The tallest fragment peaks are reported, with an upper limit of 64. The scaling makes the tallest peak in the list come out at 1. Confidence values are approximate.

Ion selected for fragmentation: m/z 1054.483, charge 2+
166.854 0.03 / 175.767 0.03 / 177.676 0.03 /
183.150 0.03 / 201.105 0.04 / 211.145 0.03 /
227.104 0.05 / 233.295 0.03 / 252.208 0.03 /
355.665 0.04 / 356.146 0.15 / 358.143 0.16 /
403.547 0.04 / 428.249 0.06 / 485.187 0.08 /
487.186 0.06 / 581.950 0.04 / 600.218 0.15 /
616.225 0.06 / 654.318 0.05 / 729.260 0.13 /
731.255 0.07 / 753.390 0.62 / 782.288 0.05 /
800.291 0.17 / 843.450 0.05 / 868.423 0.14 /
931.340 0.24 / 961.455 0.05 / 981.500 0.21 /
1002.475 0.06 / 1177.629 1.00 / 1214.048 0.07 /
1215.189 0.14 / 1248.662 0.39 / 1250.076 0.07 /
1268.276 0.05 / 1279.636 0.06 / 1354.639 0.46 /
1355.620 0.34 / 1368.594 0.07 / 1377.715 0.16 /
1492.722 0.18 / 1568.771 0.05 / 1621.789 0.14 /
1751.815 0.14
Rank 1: MPEEEDEAPVLDVRYASAS
Confidence: confident
Formula: C89H138N22O35S
Calculated monoisotopic mass: 2106.9416 Da
Cleavages seen: 10 of 18
Protein's organism: Homo sapiens
Observed mass: 2106.951 Da
Residues the ladder does not order: M1-E3, P9-V10, R14-S19
Assignments: 201.105 = a2; 227.104 = internal-PE; 356.146 = internal-PEE; 358.143 = b3; 485.187 = internal-PEEE; 487.186 = b4; 600.218 = internal-PEEED; 616.225 = b5; 654.318 = y6; 729.260 = internal-PEEEDE; 731.255 = b6; 753.390 = y7; 868.423 = y8; 931.340 = b8; 981.500 = y9; 1177.629 = y11; 1248.662 = y12; 1377.715 = y13; 1492.722 = y14; 1621.789 = y15

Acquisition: Sample from Homo sapiens. Experimental condition: strain: U2OS; treatment: untreated; time: 0 h; extract: His10-SUMO-2 conjugate purification (denaturing). MS2 fragmentation method: HCD.